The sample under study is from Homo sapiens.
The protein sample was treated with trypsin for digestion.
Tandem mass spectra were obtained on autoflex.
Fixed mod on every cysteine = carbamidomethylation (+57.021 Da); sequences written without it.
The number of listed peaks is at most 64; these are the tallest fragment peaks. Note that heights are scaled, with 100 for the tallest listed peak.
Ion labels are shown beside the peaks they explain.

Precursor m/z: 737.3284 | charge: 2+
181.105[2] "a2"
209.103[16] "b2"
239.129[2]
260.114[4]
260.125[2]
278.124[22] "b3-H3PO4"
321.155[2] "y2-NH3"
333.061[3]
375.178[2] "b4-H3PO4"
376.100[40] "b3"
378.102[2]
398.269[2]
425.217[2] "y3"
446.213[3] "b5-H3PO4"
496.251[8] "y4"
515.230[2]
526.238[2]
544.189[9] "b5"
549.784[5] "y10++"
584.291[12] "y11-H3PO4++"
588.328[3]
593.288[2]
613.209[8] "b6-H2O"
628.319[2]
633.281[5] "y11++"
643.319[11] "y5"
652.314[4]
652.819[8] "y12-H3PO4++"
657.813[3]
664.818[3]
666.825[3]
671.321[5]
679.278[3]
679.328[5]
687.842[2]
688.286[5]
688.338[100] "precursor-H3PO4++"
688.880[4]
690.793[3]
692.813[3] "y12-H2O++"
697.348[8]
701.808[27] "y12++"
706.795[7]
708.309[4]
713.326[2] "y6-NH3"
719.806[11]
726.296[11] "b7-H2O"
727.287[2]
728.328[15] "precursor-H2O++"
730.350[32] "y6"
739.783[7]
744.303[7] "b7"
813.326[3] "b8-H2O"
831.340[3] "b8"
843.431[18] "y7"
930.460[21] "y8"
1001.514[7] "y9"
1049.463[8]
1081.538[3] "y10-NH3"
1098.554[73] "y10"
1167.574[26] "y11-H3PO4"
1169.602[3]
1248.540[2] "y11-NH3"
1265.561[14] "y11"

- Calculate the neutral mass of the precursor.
  Neutral mass: 1472.642 Da; formula: (m/z − 1.00728) × 2.

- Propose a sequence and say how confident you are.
  AHS[Phospho]PASLSFASYR
Match confidence: confident